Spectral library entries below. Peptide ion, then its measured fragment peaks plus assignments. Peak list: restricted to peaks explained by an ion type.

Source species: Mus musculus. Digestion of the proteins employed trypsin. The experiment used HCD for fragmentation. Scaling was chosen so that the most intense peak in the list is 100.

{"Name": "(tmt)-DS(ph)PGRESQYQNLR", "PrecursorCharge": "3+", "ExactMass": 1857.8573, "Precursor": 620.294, "m_z": [101.072,102.056,112.088,136.076,155.082,157.109,158.093,175.120,200.140,216.099,228.135,230.171,271.177,288.204,292.130,311.184,345.198,362.702,385.220,402.247,411.690,414.219,427.223,476.211,484.202,512.198,513.279,530.305,534.767,568.294,574.754,583.757,587.636,588.792,616.303,655.316,665.291,665.340,665.833,674.344,680.331,693.370,708.856,729.319,737.353,821.427,908.461,1019.491,1037.503,1233.603], "intensity": [18,9,23,35,7,3,17,69,6,7,3,20,7,7,6,8,38,7,10,13,5,81,3,5,5,12,5,14,14,5,3,5,100,3,12,3,3,7,10,99,14,26,14,3,15,12,28,8,22,11], "label": ["immonium Q","immonium E","immonium R-17","immonium Y","internal PG","y1-18","y1-17","y1","internal NL-28","internal SQ","internal NL","tag ion","y2-17","y2","internal QY","internal PGR","b1","b5-98^2","y3-17","y3","b5^2","b2-98","b6-98^2","b6^2","a2","b2","y4-17","y4","b8-98^2","b4-98","b8-18^2","b8^2","precursor-98^3","y9-17^2","b9-98^2","internal PGRESQ","b9^2","y11-18^2","y11-17^2","y11^2","b10-98^2","y5","y12-98^2","b10^2","b11-98^2","y6","y7","y8-18","y8","y10-17"]}
Est. probability: 99%

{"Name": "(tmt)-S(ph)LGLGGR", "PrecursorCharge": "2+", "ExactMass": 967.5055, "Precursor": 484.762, "m_z": [112.088,158.093,175.119,215.114,230.171,272.136,289.162,369.174,385.220,397.169,412.277,435.773,442.241,459.268,469.298,567.276,572.352,582.382,639.402], "intensity": [25,42,44,11,48,23,11,3,4,12,9,100,8,22,15,14,22,4,5], "label": ["immonium R-17","y1-17","y1","y2-17","tag ion","y3-17","y3","a1","y4-17","b1","b2-98","precursor-98^2","y5-17","y5","b3-98","b3","y6","b4-98","b5-98"]}
Est. probability: 99%

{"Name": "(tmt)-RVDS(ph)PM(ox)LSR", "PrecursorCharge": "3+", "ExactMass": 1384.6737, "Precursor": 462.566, "m_z": [112.088,158.093,175.119,193.640,230.171,245.125,262.152,291.682,300.688,335.198,358.209,375.236,383.725,429.906,457.244,458.273,468.314,504.262,522.271,555.327,583.340,619.325], "intensity": [11,8,26,29,9,10,13,3,100,57,3,19,6,2,2,20,9,2,2,37,7,3], "label": ["immonium R-17","y1-17","y1","b1^2","tag ion","y2-17","y2","b3-18^2","b3^2","b4-98^2","y3-17","y3","b5-98^2","precursor-98^3","b6-98^2","y4-64","b2-17","y4-18","y4","y5-64","b3-17","y5"]}
Est. probability: 99%

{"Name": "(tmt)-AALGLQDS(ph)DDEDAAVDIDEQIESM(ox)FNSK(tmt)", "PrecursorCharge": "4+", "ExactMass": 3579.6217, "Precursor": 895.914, "m_z": [101.072,102.056,120.081,143.082,143.118,171.113,187.072,199.072,201.124,217.082,227.067,229.119,230.171,240.098,242.150,244.094,245.078,258.109,273.213,286.140,301.208,344.146,344.251,355.125,357.178,360.104,372.245,373.136,376.277,457.336,463.310,473.189,485.330,542.352,560.326,577.353,627.440,655.436,724.422,755.499,783.494,807.457,871.457,898.521,958.491,1023.537,1082.568,1087.527,1136.616,1197.597,1200.619], "intensity": [29,18,27,4,12,9,10,4,30,18,10,22,70,13,4,12,42,23,10,18,19,18,5,5,10,5,43,27,45,12,47,9,52,100,9,42,23,100,40,9,82,12,4,13,19,26,5,16,14,9,4], "label": ["immonium Q","immonium E","immonium F","internal AA","internal LG-28","internal LG","internal DA","internal ES-18","internal DI-28","internal ES","internal DE-18","internal DI","tag ion","internal EQ-18","internal LQ","internal QD","internal DE","internal EQ","a1","internal AVD","b1","internal DID","a2","internal DEQ-18","internal LQD","internal DDE","b2","internal DEQ","y1","a3","y2","internal DIDE","b3","b4","y3-17","y3","a5","b5","y4","a6","b6","y5-64","y5","b7","y6","y7-64","b9-98","y7","y8-64","b10-98","y8"]}
Est. probability: 99%

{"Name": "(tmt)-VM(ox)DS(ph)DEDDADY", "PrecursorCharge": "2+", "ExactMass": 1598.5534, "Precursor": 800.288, "m_z": [102.056,136.076,182.082,230.171,279.098,297.109,301.245,302.099,329.239,412.277,476.276,527.304,591.301,660.322,775.352,873.328,904.392,1019.424,1134.446,1168.422], "intensity": [33,100,89,71,13,33,60,15,65,19,52,27,21,13,52,8,20,17,18,7], "label": ["immonium E","immonium Y","y1","tag ion","y2-18","y2","a1","internal DDA","b1","b2-64","b2","b3-64","b3","b4-98","b5-98","b5","b6-98","b7-98","b8-98","b8-64"]}
Est. probability: 99%